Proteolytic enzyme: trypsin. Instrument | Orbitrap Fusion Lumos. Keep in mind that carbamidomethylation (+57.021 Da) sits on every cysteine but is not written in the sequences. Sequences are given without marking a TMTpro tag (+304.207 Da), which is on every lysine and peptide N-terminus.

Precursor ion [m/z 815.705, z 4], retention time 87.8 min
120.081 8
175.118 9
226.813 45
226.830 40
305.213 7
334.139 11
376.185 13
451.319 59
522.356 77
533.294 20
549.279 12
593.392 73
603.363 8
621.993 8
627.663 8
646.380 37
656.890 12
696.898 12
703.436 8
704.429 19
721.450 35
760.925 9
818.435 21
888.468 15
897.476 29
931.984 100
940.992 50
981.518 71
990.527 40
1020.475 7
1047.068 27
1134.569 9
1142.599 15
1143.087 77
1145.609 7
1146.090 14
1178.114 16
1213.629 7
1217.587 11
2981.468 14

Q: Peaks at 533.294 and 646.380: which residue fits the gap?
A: They sit 113.086 apart, and that matches leucine or isoleucine (L/I) (residue mass 113.084).

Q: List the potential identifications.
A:
1. NNIPVIAQHTGADSASVIFDAIQAAK: 0.99

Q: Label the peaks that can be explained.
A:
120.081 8 imm(F)
175.118 9 none
226.813 45 none
226.830 40 none
305.213 7 intact tag
334.139 11 FDA internal
376.185 13 IFD internal
451.319 59 y1
522.356 77 y2
533.294 20 b2
549.279 12 none
593.392 73 y3
603.363 8 none
621.993 8 none
627.663 8 none
646.380 37 b3
656.890 12 none
696.898 12 b10 2+
703.436 8 y4-H2O
704.429 19 y4-NH3
721.450 35 y4
760.925 9 b12 2+
818.435 21 b13 2+
888.468 15 b15-H2O 2+
897.476 29 b15 2+
931.984 100 b16-H2O 2+
940.992 50 b16 2+
981.518 71 b17-H2O 2+
990.527 40 b17 2+
1020.475 7 none
1047.068 27 b18 2+
1134.569 9 none
1142.599 15 none
1143.087 77 none
1145.609 7 none
1146.090 14 none
1178.114 16 b20 2+
1213.629 7 b21 2+
1217.587 11 none
2981.468 14 none

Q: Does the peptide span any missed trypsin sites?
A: No missed sites.

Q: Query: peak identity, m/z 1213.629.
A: The peak at m/z 1213.629 belongs to b21 2+, i.e. the first 21 residues (NNIPVIAQHTGADSASVIFDA), charge 2+.

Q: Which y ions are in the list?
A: y1, y2, y3 and y4.

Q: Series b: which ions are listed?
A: b2, b3, b10, b12, b13, b15, b16, b17, b18, b20 and b21.